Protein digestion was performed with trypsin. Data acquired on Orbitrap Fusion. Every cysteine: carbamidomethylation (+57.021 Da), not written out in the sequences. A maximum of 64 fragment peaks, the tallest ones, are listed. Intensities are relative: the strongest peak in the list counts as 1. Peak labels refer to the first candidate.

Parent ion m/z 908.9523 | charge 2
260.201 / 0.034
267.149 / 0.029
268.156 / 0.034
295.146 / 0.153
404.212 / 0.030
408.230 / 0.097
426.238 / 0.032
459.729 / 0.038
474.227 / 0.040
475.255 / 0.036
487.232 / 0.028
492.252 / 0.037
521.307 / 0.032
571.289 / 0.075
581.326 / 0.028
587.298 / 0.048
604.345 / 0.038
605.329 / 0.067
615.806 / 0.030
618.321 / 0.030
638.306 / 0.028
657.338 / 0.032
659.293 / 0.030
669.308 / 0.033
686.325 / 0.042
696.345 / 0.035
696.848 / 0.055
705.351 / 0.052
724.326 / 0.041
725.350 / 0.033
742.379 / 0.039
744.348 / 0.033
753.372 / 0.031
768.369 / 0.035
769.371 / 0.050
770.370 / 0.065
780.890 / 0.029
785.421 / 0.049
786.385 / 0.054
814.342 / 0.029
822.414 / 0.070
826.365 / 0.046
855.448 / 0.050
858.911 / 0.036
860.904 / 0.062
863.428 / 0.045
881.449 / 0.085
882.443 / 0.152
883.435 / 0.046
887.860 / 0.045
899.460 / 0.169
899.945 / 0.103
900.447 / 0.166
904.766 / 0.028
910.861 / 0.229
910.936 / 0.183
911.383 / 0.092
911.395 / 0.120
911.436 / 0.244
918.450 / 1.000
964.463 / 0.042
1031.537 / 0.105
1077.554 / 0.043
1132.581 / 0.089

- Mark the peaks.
  y4: 404.212
y5: 475.255
y10: 918.450
y10^2+: 459.729
y11: 1031.537
y12: 1132.581
y14^2+: 705.351
b2: 295.146
b3: 408.230
b4: 571.289
b6: 786.385
b7: 899.460
y14-18^2+: 696.345
y14-17^2+: 696.848
y15-17^2+: 753.372
b6-18: 768.369
b7-18: 881.449
b7-17: 882.443
a2: 267.149
parent-18^2+: 899.945
parent-17^2+: 900.447

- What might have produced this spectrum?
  {"FFIYNTLPGTTSAAGEK": "99%"}

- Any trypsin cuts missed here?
  Count: 0.

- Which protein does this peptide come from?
  Aconitase (SAMN02927916_4397, A0ABY0M3C7, Flavobacterium anhuiense), residues 51 to 67 (shared; other genes: 2).

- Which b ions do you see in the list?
  b2, b3, b4, b6 and b7.

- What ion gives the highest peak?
  The signal at m/z 918.450 corresponds to y10, namely the last 10 residues (PGTTSAAGEK), charge 1+.